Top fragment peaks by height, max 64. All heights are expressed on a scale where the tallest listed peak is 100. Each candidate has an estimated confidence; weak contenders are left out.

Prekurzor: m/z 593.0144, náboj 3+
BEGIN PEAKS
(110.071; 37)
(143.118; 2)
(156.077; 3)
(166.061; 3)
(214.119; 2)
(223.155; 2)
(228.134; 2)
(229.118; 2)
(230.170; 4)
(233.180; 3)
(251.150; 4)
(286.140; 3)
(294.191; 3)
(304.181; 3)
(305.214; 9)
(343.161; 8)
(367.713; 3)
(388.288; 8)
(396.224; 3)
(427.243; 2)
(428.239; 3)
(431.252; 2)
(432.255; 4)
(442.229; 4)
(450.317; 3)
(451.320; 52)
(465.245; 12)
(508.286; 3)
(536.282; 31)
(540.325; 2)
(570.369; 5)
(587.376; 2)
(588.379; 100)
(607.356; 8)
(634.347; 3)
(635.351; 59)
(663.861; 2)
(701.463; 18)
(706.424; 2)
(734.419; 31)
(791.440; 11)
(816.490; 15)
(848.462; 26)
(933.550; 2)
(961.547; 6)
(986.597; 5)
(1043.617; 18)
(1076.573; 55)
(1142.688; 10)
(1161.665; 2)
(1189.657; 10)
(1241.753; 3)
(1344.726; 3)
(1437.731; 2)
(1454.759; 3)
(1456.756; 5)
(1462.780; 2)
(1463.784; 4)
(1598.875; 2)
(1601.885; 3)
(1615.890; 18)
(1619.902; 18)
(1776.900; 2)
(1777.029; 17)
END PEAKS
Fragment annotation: 451.320 (y1) | 588.379 (y2) | 701.463 (y3) | 816.490 (y4) | 986.597 (y6) | 1043.617 (y7) | 1142.688 (y8) | 1241.753 (y9) | 465.245 (b1) | 536.282 (b2) | 635.351 (b3) | 734.419 (b4) | 791.440 (b5) | 848.462 (b6) | 961.547 (b7) | 1076.573 (b8) | 1189.657 (b9) | 663.861 (b10(2+)) | 570.369 (y2-18) | 508.286 (a2) | 607.356 (a3) | 706.424 (a4) | 933.550 (a7) | 1161.665 (a9) | 1777.029 (prec) | 214.119 (VGG internal) | 223.155 (IH-28 internal) | 228.134 (GGL internal) | 229.118 (LD internal) | 251.150 (IH internal) | 286.140 (GLD internal) | 343.161 (GGLD internal) | 110.071 (immonium H) | 305.214 (intact tag)
Sequence: (+304.21)-C(+57.02)AVVGGLDIHK(+304.21)
Match confidence: high
Also possible: none close
Calculated monoisotopic mass: 1776.0213 Da
Error: +0.0 ppm
Backbone bonds with an ion: 10 of 10
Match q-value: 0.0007
Source protein: Calcineurin subunit B type 1 (Ppp3r1, P63100)
Protein positions: 154-164
Measured neutral mass: 1776.021 Da
Specificity: one end was not made by the enzyme
Stretches of unproven order: none

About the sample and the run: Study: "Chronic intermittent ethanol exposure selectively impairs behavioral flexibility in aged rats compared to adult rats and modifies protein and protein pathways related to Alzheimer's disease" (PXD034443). Derived from Rattus norvegicus. Recorded for this sample: material: hippocampus; time: aged (70 weeks old at start); tmt mix: ethanol gavage and water gavage rats; fraction: 8. Peptides were generated by digestion with trypsin. Mass spectrometer: Q Exactive HF.